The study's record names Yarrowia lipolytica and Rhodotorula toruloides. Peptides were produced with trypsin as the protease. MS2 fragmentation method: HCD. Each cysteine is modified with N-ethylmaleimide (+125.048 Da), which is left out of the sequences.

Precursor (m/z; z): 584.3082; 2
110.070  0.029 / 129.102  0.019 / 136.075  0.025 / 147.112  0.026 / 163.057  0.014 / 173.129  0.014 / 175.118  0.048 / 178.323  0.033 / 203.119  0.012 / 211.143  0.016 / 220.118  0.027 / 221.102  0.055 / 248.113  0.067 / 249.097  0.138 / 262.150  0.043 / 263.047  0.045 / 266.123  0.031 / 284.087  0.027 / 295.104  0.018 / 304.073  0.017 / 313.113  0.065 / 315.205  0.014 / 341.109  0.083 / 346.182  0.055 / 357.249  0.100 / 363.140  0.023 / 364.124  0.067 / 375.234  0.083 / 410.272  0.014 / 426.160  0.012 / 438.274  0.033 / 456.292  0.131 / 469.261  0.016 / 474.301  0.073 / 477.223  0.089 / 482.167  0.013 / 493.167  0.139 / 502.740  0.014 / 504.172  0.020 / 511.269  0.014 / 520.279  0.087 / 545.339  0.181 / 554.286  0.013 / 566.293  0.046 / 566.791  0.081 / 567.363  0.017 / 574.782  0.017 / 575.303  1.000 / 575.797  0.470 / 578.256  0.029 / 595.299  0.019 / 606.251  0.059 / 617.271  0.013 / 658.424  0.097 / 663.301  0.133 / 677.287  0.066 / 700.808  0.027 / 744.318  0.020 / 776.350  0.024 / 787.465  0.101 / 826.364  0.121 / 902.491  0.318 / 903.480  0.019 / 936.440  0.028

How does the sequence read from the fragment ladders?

At charge 2+, a precursor m/z of 584.3082 gives a neutral mass of 1166.602 Da.

We read the y series from the C-terminus, starting from water plus a proton (19.018):
y1 175.118: +156.100 = R
y2 262.150: +87.032 = S
y3 375.234: +113.084 = L/I
y4 474.301: +99.067 = V
y5 545.339: +71.038 = A
y6 658.424: +113.085 = L/I
y7 787.465: +129.041 = E
y8 902.491: +115.026 = D
Last y -> MH+ (whole peptide): 265.12 = a gap that may be H + Q (this step gives no order)

Result: <265.12>DELAVLSR, incomplete where a mass is shown. L = Leu or Ile.

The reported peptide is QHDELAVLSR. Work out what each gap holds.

265.12 Da is QH, whose residues add up to 265.117.
Peptide mass: 1166.604 Da (calculated).

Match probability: 0.99
Explained peaks:
175.118 y1
262.150 y2
375.234 y3
474.301 y4
545.339 y5
658.424 y6
787.465 y7
902.491 y8
520.279 y9 2+
266.123 b2
456.292 y4-H2O
511.269 y9-H2O 2+
248.113 b2-H2O
249.097 b2-NH3
363.140 b3-H2O
364.124 b3-NH3
493.167 b4-NH3
606.251 b5-NH3
677.287 b6-NH3
776.350 b7-NH3
575.303 precursor-H2O 2+
575.797 precursor-NH3 2+
110.070 H immonium